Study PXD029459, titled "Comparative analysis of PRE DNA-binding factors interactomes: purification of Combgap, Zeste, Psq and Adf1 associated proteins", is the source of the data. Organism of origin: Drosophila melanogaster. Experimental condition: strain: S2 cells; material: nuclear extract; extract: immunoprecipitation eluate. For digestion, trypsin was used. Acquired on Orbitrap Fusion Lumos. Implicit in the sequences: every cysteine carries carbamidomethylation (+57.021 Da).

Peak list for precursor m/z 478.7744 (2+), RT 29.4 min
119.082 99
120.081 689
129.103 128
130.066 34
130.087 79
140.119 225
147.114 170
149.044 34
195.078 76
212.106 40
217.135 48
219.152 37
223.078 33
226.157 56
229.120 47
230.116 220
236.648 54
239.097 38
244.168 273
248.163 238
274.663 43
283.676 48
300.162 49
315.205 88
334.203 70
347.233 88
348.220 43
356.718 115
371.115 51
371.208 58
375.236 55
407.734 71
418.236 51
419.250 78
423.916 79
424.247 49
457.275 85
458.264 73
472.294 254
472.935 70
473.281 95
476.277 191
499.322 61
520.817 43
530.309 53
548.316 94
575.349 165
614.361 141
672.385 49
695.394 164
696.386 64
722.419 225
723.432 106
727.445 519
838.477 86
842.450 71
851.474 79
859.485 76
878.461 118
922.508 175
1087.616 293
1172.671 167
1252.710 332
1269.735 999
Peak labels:
147.11: y1
244.17: y2
315.21: y3
499.32: y5
614.36: y6
727.45: y7
230.12: b2
129.10: y1-H2O
130.09: y1-NH3
226.16: y2-H2O
838.48: y8-NH3
419.25: y8-H2O++
212.11: b2-H2O
Match: TQLDALAPK
Match probability: 99%
Lower-ranked matches: -
PTMs: none
Chemical formula: C42H73N11O14
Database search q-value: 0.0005
Precursor neutral mass: 955.534 Da